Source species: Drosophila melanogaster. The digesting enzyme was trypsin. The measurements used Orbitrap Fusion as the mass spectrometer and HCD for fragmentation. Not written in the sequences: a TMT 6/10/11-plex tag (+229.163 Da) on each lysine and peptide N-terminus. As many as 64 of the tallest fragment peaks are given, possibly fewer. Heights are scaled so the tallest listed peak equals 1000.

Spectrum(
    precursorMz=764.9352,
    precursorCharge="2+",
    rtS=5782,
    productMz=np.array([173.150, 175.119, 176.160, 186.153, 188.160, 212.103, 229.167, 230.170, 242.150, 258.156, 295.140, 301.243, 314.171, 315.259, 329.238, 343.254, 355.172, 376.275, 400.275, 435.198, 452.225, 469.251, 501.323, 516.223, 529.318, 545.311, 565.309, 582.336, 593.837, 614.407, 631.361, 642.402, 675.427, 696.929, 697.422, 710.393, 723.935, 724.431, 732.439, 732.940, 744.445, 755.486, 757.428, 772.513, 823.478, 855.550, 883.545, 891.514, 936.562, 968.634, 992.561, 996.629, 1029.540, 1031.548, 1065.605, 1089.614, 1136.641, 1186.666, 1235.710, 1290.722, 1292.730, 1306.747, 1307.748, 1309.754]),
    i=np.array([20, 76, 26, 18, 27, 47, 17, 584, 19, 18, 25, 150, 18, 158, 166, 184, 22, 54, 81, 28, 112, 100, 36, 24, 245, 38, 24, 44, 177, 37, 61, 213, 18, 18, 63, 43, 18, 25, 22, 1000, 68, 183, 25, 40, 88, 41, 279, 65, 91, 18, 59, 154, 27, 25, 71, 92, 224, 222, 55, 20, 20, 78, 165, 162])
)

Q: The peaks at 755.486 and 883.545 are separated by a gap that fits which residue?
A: Peak-to-peak difference 128.059; matches glutamine (Q), residue mass 128.059.

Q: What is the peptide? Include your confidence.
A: VAEILQLPNM(+15.99)R [good, 90%]

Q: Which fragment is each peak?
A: precursor-CH4SO++ at 732.94, cleaved tag at 230.17, b6 at 883.55, b3 at 529.32, y10-CH4SO at 1136.64, b4 at 642.40, b5 at 755.49, b1 at 329.24, b7 at 996.63, a1 at 301.24, y4-CH4SO at 469.25, y8-CH4SO at 936.56, y7-CH4SO at 823.48, b2 at 400.28, y1 at 175.12, y9-CH4SO at 1065.61, y5-CH4SO at 582.34, y6-CH4SO at 710.39, a6 at 855.55, a4 at 614.41, a3 at 501.32, y9++ at 565.31, y4-NH3 at 516.22, a7 at 968.63, internal AEI at 314.17, y2-CH4SO at 258.16

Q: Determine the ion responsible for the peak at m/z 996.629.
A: That's b7 at m/z 996.629, in other words the first 7 residues (VAEILQL), charge 1+.